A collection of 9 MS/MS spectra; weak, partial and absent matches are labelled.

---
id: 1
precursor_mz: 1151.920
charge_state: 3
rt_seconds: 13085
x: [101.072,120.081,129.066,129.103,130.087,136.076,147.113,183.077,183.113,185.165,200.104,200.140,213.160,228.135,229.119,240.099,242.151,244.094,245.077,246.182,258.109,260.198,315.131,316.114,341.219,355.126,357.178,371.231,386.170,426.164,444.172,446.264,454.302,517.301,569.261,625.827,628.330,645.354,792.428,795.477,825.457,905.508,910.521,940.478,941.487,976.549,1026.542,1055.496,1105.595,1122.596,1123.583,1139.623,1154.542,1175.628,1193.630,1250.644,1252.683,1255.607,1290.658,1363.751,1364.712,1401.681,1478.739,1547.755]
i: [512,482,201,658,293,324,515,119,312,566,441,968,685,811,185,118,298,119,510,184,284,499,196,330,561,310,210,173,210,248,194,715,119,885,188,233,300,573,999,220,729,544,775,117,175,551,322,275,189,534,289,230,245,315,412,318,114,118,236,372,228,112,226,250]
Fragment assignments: 147.113 = y1, 260.198 = y2, 446.264 = y4, 517.301 = y5, 645.354 = y6, 792.428 = y7, 905.508 = y8, 976.549 = y9, 1175.628 = y11, 1290.658 = y12, 1547.755 = y14, 213.160 = b2, 454.302 = b4, 795.477 = b7, 910.521 = b8, 1122.596 = b10, 1193.630 = b11, 1250.644 = b12, 625.827 = b12++, 1363.751 = b13, 1478.739 = b14, 129.103 = y1-H2O, 130.087 = y1-NH3, 371.231 = y3-H2O, 628.330 = y6-NH3, 1401.681 = y13-NH3, 185.165 = a2, 129.066 = int(AG), 200.104 = int(QA), 200.140 = int(QV-CO), 228.135 = int(QV), 229.119 = int(ID), 240.099 = int(EQ-H2O), 242.151 = int(LQ), 244.094 = int(QD), 245.077 = int(DE), 258.109 = int(EQ), 315.131 = int(QDA), 316.114 = int(DEA), 357.178 = int(QVE), 386.170 = int(DAQA), 444.172 = int(DEAQ), 569.261 = int(PDAGID), 101.072 = Q immonium, 120.081 = F immonium
Best hit: VLLQANRDPDAGIDEAQVEQDAQALFQAGELK at M+1
Probability correct: 90%

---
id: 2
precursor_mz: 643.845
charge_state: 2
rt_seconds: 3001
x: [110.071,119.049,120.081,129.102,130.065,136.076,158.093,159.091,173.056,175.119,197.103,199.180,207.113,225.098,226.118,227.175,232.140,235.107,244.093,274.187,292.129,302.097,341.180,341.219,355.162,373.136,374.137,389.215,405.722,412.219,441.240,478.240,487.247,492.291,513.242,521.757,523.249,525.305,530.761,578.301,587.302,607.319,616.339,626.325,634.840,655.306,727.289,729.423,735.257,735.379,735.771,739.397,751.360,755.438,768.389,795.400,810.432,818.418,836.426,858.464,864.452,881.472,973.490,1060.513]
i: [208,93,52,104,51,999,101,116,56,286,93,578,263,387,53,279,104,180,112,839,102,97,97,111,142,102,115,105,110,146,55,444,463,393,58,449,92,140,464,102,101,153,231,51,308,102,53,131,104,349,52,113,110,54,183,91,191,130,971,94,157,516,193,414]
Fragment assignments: 175.119 = y1, 232.140 = y2, 492.291 = y4, 607.319 = y5, 735.379 = y6, 836.426 = y7, 973.490 = y8, 487.247 = y8++, 1060.513 = y9, 530.761 = y9++, 587.302 = y10++, 227.175 = b2, 795.400 = b7, 158.093 = y1-NH3, 818.418 = y7-H2O, 478.240 = y8-H2O++, 521.757 = y9-H2O++, 578.301 = y10-H2O++, 199.180 = a2, 634.840 = p-H2O++, 197.103 = int(SH-CO), 225.098 = int(SH), 244.093 = int(QD), 110.071 = H immonium, 120.081 = F immonium
Best hit: LLSHTQDFLGR
Probability correct: 99%

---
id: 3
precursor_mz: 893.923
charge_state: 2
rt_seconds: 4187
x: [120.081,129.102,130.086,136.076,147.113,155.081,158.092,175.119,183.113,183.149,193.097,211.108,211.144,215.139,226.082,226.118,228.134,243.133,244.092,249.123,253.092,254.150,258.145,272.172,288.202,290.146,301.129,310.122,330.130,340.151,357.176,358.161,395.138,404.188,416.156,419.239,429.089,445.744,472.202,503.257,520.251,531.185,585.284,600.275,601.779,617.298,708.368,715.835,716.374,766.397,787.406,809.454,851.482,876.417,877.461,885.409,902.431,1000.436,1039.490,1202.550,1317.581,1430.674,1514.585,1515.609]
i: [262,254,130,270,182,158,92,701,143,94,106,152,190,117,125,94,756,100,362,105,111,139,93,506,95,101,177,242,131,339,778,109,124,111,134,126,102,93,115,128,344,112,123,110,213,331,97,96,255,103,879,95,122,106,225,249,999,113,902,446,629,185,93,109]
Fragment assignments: 175.119 = y1, 290.146 = y2, 404.188 = y3, 503.257 = y4, 617.298 = y5, 716.374 = y6, 787.406 = y7, 902.431 = y8, 1039.490 = y9, 520.251 = y9++, 1202.550 = y10, 601.779 = y10++, 1317.581 = y11, 1430.674 = y12, 715.835 = y12++, 228.134 = b2, 357.176 = b3, 585.284 = b5, 885.409 = b7, 1000.436 = b8, 158.092 = y1-NH3, 600.275 = y5-NH3, 211.108 = b2-NH3, 340.151 = b3-NH3, 215.139 = int(EL-CO), 226.082 = int(NE-H2O), 243.133 = int(EL), 244.092 = int(NE), 253.092 = int(HD), 301.129 = int(YH), 358.161 = int(ELD), 416.156 = int(DYH), 472.202 = int(NELD), 531.185 = int(DYHD), 136.076 = Y immonium
Best hit: LNELDYHDAVNVNDR
Probability correct: 99%

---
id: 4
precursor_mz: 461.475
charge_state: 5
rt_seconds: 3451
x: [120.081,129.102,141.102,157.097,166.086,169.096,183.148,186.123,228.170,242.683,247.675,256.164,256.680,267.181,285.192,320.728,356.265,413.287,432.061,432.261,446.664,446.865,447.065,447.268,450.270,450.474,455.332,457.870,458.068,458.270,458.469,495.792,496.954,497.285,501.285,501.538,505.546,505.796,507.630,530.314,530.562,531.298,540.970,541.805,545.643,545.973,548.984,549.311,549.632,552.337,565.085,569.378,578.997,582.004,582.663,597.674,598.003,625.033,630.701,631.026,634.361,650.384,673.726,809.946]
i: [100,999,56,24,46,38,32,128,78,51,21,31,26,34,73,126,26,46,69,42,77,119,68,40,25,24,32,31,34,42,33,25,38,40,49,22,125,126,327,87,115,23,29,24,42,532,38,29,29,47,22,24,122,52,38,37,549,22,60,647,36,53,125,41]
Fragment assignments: 166.086 = y1, 495.792 = y9++, 552.337 = y10++, 507.630 = y14+++, 545.973 = y15+++, 578.997 = y16+++, 598.003 = y17+++, 631.026 = y18+++, 673.726 = y19+++, 186.123 = b2, 285.192 = b3, 413.287 = b4, 256.680 = b5++, 569.378 = b6, 650.384 = y12-NH3++, 809.946 = y15-NH3++, 169.096 = b2-NH3, 267.181 = b3-H2O, 247.675 = b5-H2O++, 457.870 = p-H2O^5, 458.068 = p-NH3^5, 129.102 = int(VG-CO), 157.097 = int(VG), 228.170 = int(KV), 256.164 = int(VGV), 356.265 = int(KVK), 455.332 = int(KVKV), 120.081 = F immonium, 458.270 = p-NH3^5 M+1, 458.469 = p-NH3^5 M+2
Best hit: GKVKVGVN[+0.9840]GFGRIGRLVTRAAF
Probability correct: 90%

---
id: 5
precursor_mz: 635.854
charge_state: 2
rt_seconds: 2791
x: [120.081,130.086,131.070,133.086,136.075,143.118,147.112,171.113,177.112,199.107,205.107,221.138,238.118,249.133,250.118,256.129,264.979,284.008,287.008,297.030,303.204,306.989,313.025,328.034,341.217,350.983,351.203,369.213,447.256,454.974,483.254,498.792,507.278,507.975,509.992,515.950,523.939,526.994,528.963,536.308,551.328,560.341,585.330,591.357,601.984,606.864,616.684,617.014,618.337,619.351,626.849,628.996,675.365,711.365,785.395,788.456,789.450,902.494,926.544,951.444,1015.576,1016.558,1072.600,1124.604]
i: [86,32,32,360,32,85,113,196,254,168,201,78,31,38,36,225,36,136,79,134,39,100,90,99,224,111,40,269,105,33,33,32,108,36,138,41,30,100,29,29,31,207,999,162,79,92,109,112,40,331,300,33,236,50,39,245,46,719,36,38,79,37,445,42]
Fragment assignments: 147.112 = y1, 303.204 = y3, 447.256 = y5, 560.341 = y6, 675.365 = y7, 788.456 = y8, 902.494 = y9, 1015.576 = y10, 1072.600 = y11, 585.330 = y12++, 199.107 = b2, 256.129 = b3, 369.213 = b4, 483.254 = b5, 711.365 = b7, 1124.604 = b12, 130.086 = y1-NH3, 238.118 = b3-H2O, 351.203 = b4-H2O, 171.113 = a2, 341.217 = a4, 626.849 = p-H2O++
Best hit: TPGINLDLGSGVK
Probability correct: 99%

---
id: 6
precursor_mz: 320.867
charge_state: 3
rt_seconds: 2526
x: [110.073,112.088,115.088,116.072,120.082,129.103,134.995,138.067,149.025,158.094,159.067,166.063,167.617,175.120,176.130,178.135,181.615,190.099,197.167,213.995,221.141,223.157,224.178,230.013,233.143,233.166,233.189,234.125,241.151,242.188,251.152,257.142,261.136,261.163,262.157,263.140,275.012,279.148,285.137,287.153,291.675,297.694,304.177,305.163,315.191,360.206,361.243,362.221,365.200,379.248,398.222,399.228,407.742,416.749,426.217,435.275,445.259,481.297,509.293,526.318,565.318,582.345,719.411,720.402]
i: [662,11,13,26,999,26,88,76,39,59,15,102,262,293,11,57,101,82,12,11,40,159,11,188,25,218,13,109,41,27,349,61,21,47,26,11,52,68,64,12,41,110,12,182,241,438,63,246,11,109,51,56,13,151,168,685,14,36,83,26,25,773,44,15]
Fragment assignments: 175.120 = y1, 435.275 = y3, 582.345 = y4, 291.675 = y4++, 719.411 = y5, 360.206 = y5++, 416.749 = y6++, 242.188 = b2, 379.248 = b3, 526.318 = b4, 158.094 = y1-NH3, 304.177 = y2-H2O, 305.163 = y2-NH3, 565.318 = y4-NH3, 224.178 = b2-H2O, 362.221 = b3-NH3, 181.615 = b3-NH3++, 509.293 = b4-NH3, 315.191 = p-NH3+++, 223.157 = int(LH-CO), 233.166 = int(FI-CO), 251.152 = int(LH), 257.142 = int(HF-CO), 261.163 = int(FI), 285.137 = int(HF), 398.222 = int(LHF), 110.073 = H immonium, 112.088 = R-NH3 immonium, 120.082 = F immonium
Best hit: KLHFIFR
Probability correct: 99%

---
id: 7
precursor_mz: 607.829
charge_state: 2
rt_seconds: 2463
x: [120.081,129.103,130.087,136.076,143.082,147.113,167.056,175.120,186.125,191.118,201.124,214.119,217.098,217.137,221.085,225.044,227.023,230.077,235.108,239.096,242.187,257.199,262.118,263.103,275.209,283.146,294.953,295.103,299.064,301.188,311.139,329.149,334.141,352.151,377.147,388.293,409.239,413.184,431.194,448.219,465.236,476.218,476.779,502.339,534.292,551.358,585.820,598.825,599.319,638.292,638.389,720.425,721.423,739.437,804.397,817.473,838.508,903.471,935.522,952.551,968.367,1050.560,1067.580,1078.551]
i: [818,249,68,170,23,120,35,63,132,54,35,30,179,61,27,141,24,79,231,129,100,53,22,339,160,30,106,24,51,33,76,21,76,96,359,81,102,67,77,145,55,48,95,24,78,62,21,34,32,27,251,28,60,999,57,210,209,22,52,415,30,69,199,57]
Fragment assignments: 147.113 = y1, 275.209 = y2, 388.293 = y3, 551.358 = y4, 638.389 = y5, 739.437 = y6, 838.508 = y7, 952.551 = y8, 476.779 = y8++, 1067.580 = y9, 534.292 = y9++, 263.103 = b2, 377.147 = b3, 476.218 = b4, 129.103 = y1-H2O, 130.087 = y1-NH3, 257.199 = y2-H2O, 721.423 = y6-H2O, 935.522 = y8-NH3, 235.108 = a2, 448.219 = a4, 598.825 = p-H2O++, 599.319 = p-NH3++, 186.125 = int(NV-CO), 201.124 = int(VT), 214.119 = int(NV), 230.077 = int(DN), 242.187 = int(LK), 329.149 = int(DNV), 334.141 = int(TSY-H2O), 352.151 = int(TSY), 465.236 = int(TSYL), 120.081 = F immonium, 136.076 = Y immonium
Best hit: FDNVTSYLKK
Probability correct: 99%

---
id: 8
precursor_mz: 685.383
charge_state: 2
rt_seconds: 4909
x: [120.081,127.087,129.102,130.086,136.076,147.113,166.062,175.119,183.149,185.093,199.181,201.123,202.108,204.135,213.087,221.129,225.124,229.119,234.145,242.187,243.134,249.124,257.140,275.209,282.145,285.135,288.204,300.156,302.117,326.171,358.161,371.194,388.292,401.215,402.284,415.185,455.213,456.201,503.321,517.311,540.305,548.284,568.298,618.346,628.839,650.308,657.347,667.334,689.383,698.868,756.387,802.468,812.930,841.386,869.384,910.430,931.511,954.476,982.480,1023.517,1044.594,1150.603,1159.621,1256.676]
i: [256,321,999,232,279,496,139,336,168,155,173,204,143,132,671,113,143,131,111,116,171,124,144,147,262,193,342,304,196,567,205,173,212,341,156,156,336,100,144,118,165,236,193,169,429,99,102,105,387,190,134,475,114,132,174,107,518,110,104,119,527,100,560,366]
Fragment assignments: 147.113 = y1, 275.209 = y2, 388.292 = y3, 503.321 = y4, 618.346 = y5, 689.383 = y6, 802.468 = y7, 931.511 = y8, 1044.594 = y9, 1159.621 = y10, 1256.676 = y11, 628.839 = y11++, 326.171 = b3, 568.298 = b5, 982.480 = b9, 129.102 = y1-H2O, 130.086 = y1-NH3, 183.149 = a2, 540.305 = a5, 954.476 = a9, 300.156 = int(LAD), 358.161 = int(DLE), 415.185 = int(LADD), 455.213 = int(PDLE)
Best hit: IPDLELADDLKK
Probability correct: 99%

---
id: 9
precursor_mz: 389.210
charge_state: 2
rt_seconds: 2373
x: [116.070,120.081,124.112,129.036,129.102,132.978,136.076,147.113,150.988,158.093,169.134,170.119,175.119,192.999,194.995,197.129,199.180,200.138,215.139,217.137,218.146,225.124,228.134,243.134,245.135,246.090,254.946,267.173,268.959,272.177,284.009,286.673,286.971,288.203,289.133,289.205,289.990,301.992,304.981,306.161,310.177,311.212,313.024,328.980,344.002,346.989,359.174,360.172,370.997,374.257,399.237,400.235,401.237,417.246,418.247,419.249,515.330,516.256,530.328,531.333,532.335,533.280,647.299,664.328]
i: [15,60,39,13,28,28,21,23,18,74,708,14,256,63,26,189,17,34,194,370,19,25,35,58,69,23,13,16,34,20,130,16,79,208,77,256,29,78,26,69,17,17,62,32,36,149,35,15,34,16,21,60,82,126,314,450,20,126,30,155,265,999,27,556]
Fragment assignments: 175.119 = y1, 306.161 = y2, 419.249 = y3, 533.280 = y4, 664.328 = y5, 245.135 = b2, 359.174 = b3, 158.093 = y1-NH3, 289.133 = y2-NH3, 516.256 = y4-NH3, 647.299 = y5-NH3, 217.137 = a2, 200.138 = int(NL-CO), 228.134 = int(NL), 246.090 = int(MN)
Best hit: LMNLMR
Probability correct: 65%
Other contenders: IMNLMR (30%)

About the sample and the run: Material from Homo sapiens was analysed. Dissociation method: HCD.